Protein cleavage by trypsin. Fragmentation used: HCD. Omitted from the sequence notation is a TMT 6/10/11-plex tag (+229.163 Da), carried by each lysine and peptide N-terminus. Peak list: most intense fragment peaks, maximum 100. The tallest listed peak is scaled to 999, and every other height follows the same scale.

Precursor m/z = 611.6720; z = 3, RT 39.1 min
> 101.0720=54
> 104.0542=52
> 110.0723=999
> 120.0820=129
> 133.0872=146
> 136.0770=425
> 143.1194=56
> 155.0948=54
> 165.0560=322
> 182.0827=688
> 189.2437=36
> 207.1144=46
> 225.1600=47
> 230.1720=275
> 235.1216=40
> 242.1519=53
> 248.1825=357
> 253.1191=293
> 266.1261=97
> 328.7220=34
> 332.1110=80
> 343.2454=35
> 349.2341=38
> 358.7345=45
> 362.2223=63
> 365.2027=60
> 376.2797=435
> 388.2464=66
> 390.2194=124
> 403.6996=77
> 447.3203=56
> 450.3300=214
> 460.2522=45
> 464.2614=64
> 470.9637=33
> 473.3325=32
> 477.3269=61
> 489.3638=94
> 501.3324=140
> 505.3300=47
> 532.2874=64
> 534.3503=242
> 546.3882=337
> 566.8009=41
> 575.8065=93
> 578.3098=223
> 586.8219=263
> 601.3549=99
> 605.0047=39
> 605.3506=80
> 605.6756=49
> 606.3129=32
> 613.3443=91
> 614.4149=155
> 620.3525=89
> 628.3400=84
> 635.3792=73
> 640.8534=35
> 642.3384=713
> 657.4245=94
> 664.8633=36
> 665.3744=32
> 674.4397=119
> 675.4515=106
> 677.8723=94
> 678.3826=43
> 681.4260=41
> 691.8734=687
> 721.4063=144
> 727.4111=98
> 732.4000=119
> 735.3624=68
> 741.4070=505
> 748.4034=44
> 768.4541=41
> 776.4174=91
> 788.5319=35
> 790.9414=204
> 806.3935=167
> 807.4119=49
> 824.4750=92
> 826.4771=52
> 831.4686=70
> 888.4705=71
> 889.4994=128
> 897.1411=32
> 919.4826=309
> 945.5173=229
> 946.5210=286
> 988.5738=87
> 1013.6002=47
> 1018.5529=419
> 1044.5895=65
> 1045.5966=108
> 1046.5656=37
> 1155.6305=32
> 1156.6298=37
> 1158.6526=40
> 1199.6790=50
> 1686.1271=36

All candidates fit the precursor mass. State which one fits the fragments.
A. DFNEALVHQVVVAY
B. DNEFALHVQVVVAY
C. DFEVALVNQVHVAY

A (DFNEALVHQVVVAY).

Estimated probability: 99%
Fragment annotation: 182.0827 [y1], 253.1191 [y2], 678.3826 [y6], 606.3129 [b3], 735.3624 [b4], 806.3935 [b5], 919.4826 [b6], 1018.5529 [b7], 578.3098 [b8++], 642.3384 [b9++], 691.8734 [b10++], 741.4070 [b11++], 790.9414 [b12++], 732.4000 [b11-H2O++], 266.1261 [int(HQ)], 101.0720 [imm(Q)], 110.0723 [imm(H)], 120.0820 [imm(F)], 136.0770 [imm(Y)], 230.1720 [whole tag]